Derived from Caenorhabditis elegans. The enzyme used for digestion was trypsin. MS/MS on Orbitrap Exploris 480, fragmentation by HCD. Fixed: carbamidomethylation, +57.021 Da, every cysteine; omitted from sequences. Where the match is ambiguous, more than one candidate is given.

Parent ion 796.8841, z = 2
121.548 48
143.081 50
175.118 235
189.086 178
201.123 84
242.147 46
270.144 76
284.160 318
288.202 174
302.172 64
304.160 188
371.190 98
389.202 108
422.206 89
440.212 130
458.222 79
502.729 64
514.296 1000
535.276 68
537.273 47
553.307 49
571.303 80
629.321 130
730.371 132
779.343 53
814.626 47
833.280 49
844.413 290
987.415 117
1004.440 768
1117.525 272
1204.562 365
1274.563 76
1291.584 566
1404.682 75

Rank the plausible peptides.
STISSLCNTDPEIR - high

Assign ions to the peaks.
y4 at 514.296, y8 at 1004.440, y11 at 1291.584, y10 at 1204.562, b3-H2O at 284.160, y7 at 844.413, y9 at 1117.525, y1 at 175.118, b2 at 189.086, y2 at 288.202, y6 at 730.371, y5 at 629.321, y8-NH3 at 987.415, b4 at 389.202, b4-H2O at 371.190, int(IS) at 201.123, b6-H2O at 571.303, b5-H2O at 458.222, y11-NH3 at 1274.563, y12 at 1404.682, b3 at 302.172, y8²⁺ at 502.729